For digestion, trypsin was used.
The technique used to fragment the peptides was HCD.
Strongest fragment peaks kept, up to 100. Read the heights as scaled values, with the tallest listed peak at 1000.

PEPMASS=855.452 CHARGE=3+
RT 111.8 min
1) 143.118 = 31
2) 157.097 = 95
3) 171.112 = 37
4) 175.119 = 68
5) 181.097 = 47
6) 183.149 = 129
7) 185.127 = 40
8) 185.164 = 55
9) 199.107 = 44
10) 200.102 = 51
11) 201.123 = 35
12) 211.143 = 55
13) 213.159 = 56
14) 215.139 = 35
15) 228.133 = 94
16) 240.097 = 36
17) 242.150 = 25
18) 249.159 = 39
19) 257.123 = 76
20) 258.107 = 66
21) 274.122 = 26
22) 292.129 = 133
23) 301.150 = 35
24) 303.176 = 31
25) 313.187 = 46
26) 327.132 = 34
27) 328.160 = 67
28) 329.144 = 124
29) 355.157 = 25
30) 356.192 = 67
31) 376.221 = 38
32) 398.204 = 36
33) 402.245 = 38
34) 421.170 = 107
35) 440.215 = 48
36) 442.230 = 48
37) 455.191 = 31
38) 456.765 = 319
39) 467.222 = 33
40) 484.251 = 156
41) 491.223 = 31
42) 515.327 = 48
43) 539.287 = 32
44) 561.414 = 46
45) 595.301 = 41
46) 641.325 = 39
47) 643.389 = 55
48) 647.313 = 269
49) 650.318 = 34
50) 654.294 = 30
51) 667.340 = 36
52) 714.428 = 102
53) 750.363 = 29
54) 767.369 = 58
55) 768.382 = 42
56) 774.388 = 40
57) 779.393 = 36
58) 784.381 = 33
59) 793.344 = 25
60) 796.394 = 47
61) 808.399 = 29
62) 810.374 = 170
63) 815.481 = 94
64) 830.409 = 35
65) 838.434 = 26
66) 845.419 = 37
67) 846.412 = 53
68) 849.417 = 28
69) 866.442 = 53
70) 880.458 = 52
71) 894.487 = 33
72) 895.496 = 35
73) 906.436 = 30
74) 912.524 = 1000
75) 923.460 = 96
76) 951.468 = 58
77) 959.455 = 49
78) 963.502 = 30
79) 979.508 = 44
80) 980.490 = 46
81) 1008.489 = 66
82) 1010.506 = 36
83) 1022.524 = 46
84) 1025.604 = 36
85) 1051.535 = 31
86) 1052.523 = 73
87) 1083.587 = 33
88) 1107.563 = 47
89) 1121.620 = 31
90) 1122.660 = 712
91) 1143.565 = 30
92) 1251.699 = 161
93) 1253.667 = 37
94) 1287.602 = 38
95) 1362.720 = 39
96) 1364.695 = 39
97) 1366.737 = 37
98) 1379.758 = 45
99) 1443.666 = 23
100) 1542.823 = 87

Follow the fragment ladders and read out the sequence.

The 3+ precursor ion, m/z 855.452, has neutral mass 2563.334 Da.

y series read C-terminus first; origin at water plus a proton (19.018):
y1 175.119: +156.101 = R
y2 303.176: +128.057 = Q
y3 402.245: +99.069 = V
y4 515.327: +113.082 = L/I
y5 643.389: +128.062 = Q
y6 714.428: +71.039 = A
y8 912.524: +198.096 = tentatively P + T, order unknown
y9 1025.604: +113.080 = L/I
y10 1122.660: +97.056 = P
y11 1251.699: +129.039 = E
y12 1379.758: +128.059 = Q
y13 1542.823: +163.065 = Y
Mass difference, last y ion to MH+: 1021.52 = a gap that this step does not resolve

The b ladder begins at 1.007 (a proton) and is read from the N-terminus:
b ion 157.097: +156.090 = tentatively R, or G + V, order unknown
b ion 228.133: +71.036 = A
b ion 356.192: +128.059 = Q
b ion 484.251: +128.059 = Q
b ion 647.313: +163.062 = Y
b ion 810.374: +163.061 = Y
b ion 923.460: +113.086 = L/I
b ion 1022.524: +99.064 = V

From these steps alone: <gap 156.090>AQQYYLVYQEPL<gap 198.096>AQLVQR. Read L as L or I.

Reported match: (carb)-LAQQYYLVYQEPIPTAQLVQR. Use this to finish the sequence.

156.090: (carb)-L, 156.090 by calculation
198.096: PT, 198.100 by calculation
Whole peptide: calculated 2563.343 Da, measured 2563.334.

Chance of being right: 99%
Marked peaks:
* 175.119 = y1
* 303.176 = y2
* 402.245 = y3
* 515.327 = y4
* 643.389 = y5
* 714.428 = y6
* 912.524 = y8
* 456.765 = y8^2
* 1025.604 = y9
* 1122.660 = y10
* 1251.699 = y11
* 1379.758 = y12
* 1542.823 = y13
* 157.097 = b1
* 228.133 = b2
* 356.192 = b3
* 484.251 = b4
* 647.313 = b5
* 810.374 = b6
* 923.460 = b7
* 1022.524 = b8
* 895.496 = y8-NH3
* 467.222 = b4-NH3
* 793.344 = b6-NH3
* 906.436 = b7-NH3
* 171.112 = int PT-CO
* 181.097 = int PT-H2O
* 183.149 = int PI-CO
* 185.164 = int LV-CO
* 199.107 = int PT
* 200.102 = int AQ
* 211.143 = int PI
* 213.159 = int LV
* 240.097 = int QE-H2O
* 242.150 = int QL
* 257.123 = int QQ
* 258.107 = int QE
* 292.129 = int QY
* 301.150 = int TAQ
* 313.187 = int AQL
* 327.132 = int YY
* 328.160 = int AQQ
* 376.221 = int YLV
* 398.204 = int PTAQ
* 421.170 = int YQE
* 440.215 = int YYL
* 455.191 = int QYY
* 491.223 = int AQQY
* 539.287 = int YYLV